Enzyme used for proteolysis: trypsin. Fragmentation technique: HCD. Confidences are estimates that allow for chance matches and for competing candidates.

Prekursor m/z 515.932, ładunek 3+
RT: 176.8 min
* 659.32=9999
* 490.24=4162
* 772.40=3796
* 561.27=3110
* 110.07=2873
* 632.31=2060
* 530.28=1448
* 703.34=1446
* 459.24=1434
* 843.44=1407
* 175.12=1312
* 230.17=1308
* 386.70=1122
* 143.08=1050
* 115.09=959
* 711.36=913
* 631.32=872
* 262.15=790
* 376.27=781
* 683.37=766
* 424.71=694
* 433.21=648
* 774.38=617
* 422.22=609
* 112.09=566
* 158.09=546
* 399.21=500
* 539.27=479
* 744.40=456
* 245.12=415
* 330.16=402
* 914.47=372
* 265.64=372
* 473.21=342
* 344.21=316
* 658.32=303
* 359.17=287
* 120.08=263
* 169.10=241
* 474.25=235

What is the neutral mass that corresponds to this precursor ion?
A neutral mass of 1544.774 Da follows from (m/z − 1.00728) × 3.

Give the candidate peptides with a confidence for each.
[+229.1629]-NDAELAAAAGGNSR
Certainty: secure, 99%

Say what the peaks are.
b(4) = 659.32, y(5) = 490.24, b(5) = 772.40, y(6) = 561.27, y(7) = 632.31, b(3) = 530.28, y(8) = 703.34, b(2) = 459.24, b(6) = 843.44, y(1) = 175.12, cleaved tag = 230.17, int(AA) = 143.08, int(AA-CO) = 115.09, a(4) = 631.32, y(2) = 262.15, y(4) = 433.21, y(9) = 774.38, imm(R-NH3) = 112.09, y(1)-NH3 = 158.09, a(5) = 744.40, y(2)-NH3 = 245.12, b(7) = 914.47, y(5)-NH3 = 473.21, b(1) = 344.21, y(3)-NH3 = 359.17

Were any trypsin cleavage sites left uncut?
Missed sites: 0.